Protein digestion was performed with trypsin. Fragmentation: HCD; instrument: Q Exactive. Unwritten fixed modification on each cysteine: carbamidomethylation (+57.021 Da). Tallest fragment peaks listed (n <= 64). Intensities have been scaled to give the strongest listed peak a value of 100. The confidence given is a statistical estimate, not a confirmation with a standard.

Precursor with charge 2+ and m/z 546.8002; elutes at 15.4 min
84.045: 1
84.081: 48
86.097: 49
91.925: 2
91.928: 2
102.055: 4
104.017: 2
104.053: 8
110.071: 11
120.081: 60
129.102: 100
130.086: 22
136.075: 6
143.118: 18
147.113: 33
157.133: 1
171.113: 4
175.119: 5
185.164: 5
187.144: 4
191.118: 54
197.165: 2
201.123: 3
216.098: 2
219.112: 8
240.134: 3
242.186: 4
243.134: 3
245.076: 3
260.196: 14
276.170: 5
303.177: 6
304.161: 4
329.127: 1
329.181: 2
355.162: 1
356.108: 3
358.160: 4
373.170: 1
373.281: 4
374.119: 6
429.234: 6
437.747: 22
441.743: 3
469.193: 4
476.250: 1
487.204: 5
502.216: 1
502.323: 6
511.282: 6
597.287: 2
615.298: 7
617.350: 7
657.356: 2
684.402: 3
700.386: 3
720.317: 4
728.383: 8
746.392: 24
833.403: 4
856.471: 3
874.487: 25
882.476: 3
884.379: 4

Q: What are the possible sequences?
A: {"AFKEDELLK": 0.99}

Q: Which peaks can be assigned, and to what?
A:
y1: 147.11
y2: 260.20
y3: 373.28
y4: 502.32
y5: 617.35
y6: 746.39
y7: 874.49
y7^2+: 437.75
y8^2+: 511.28
b2: 219.11
b4: 476.25
b6: 720.32
b7: 833.40
y1-H2O: 129.10
y1-NH3: 130.09
y2-H2O: 242.19
y6-H2O: 728.38
y7-H2O: 856.47
y7-NH3^2+: 429.23
a2: 191.12
internal-EL: 243.13
internal-ED: 245.08
internal-FK: 276.17
internal-KED-H2O: 355.16
internal-EDE-H2O: 356.11
internal-DEL: 358.16
internal-KED: 373.17
internal-EDE: 374.12
internal-EDEL: 487.20
internal-KEDE: 502.22
imm(E-H2O): 84.05
imm(K-NH3): 84.08
imm(L/I): 86.10
imm(E): 102.06
imm(F): 120.08

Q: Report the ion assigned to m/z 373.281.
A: The identity of the m/z 373.281 peak is y3: the last 3 residues (LLK), charge 1+.

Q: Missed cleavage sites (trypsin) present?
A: 1 missed: after K3.

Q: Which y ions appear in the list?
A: y1, y2, y3, y4, y5, y6, y7 and y8.